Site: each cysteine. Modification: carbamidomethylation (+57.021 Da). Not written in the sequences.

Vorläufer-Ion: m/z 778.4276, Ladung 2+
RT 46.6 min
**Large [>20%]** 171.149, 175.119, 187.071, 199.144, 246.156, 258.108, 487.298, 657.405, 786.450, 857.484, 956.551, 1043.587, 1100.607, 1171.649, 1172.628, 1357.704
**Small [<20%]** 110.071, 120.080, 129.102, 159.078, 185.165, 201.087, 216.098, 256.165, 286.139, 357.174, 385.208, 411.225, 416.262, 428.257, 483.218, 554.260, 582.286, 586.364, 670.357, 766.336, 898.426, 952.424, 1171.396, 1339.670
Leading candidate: VVGEAGSVAEAVAGIAR
Reliability: 0.99
Other possibilities: -
Molecular formula: C66H114N20O23
Explained intensity: 87%
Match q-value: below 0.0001
Protein's organism: Amycolatopsis mediterranei
Order not fixed by the main ion series: G14-I15
Interpreted peaks:
| m/z | ion |
|---|---|
| 175.119 | y1+ |
| 246.156 | y2+ |
| 416.262 | y4+ |
| 487.298 | y5+ |
| 586.364 | y6+ |
| 657.405 | y7+ |
| 786.450 | y8+ |
| 857.484 | y9+ |
| 956.551 | y10+ |
| 1043.587 | y11+ |
| 1100.607 | y12+ |
| 1171.649 | y13+ |
| 1357.704 | y15+ |
| 199.144 | b2+ |
| 256.165 | b3+ |
| 385.208 | b4+ |
| 670.357 | y15-H2O++ |
| 582.286 | b7-H2O+ |
| 171.149 | a2+ |
| 159.078 | internal GE-CO |
| 187.071 | internal GE |
| 201.087 | internal EA |
| 216.098 | internal AGS |
| 258.108 | internal GEA |
| 286.139 | internal VGE |
| 357.174 | internal VGEA |

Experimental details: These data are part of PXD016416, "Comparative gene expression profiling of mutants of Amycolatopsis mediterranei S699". organism=Amycolatopsis mediterranei S699. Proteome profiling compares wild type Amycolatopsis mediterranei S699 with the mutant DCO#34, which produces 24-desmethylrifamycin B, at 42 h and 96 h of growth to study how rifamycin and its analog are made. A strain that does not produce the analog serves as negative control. Peptides were produced with trypsin as the protease. The instrument used was Q Exactive.